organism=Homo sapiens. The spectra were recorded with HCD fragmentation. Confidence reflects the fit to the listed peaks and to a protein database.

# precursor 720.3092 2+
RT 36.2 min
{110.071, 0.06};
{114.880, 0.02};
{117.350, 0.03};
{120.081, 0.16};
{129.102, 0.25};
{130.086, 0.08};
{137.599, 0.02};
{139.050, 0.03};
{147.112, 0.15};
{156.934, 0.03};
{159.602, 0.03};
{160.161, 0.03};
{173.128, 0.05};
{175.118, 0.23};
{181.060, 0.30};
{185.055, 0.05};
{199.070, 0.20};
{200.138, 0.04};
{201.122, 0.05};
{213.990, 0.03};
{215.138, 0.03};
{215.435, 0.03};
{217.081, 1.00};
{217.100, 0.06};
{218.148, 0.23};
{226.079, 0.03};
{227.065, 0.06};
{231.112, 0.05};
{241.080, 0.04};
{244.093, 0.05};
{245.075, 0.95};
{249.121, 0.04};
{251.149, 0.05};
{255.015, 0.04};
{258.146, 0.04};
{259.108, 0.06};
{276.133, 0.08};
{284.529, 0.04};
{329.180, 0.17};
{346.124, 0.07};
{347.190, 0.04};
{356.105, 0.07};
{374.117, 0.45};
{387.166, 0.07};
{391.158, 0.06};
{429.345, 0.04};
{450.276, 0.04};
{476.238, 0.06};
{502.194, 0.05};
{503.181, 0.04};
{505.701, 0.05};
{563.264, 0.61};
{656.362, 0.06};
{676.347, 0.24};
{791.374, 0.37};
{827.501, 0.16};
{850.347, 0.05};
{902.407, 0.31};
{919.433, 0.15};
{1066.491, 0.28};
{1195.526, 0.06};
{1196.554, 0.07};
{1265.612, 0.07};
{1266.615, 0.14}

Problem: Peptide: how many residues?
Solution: 12 residues.

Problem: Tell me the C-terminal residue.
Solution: Lysine (K)

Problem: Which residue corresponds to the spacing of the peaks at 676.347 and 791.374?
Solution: Delta = 115.027; match: aspartate (D) (residue mass 115.027).

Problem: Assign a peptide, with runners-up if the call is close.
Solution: DEEFQDISEEAK (confidence 0.99)

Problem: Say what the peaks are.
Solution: 120.081 -> immonium F | 129.102 -> y_1-H2O+ | 130.086 -> y_1-NH3+ | 147.112 -> y_1+ | 200.138 -> y_2-H2O+ | 201.122 -> y_2-NH3+ | 217.081 -> a_2+ | 218.148 -> y_2+ | 227.065 -> b_2-H2O+ | 244.093 -> int. QD | 245.075 -> b_2+ | 276.133 -> int. FQ | 329.180 -> y_3-H2O+ | 346.124 -> a_3+ | 347.190 -> y_3+ | 356.105 -> b_3-H2O+ | 374.117 -> b_3+ | 391.158 -> int. FQD | 563.264 -> y_5+ | 676.347 -> y_6+ | 791.374 -> y_7+ | 902.407 -> y_8-NH3+ | 919.433 -> y_8+ | 1066.491 -> y_9+